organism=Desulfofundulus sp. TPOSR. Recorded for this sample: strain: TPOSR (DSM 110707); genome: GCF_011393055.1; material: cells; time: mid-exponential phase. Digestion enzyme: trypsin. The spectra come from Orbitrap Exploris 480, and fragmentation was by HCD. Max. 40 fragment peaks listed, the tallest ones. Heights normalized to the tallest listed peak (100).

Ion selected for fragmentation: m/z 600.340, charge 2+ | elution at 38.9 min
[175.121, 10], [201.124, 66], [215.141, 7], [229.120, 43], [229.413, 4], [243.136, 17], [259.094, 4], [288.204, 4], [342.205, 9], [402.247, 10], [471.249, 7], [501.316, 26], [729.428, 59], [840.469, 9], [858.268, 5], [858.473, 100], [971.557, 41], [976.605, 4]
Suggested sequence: DIIEEVVNIR (0.99)
Elemental formula: C52H90N14O18
Matched intensity: 97%
Order not fixed by the main ion series: D1-I2, E5-V6
Fragment matches:
ion	m/z
y7	858.473
a2	201.124
y6	729.428
b2	229.120
y8	971.557
y4	501.316
int. IE	243.136
y1	175.121
y3	402.247
y7-H2O	840.469
b3	342.205
b4	471.249
int. IE-CO	215.141
int. EE	259.094
y2	288.204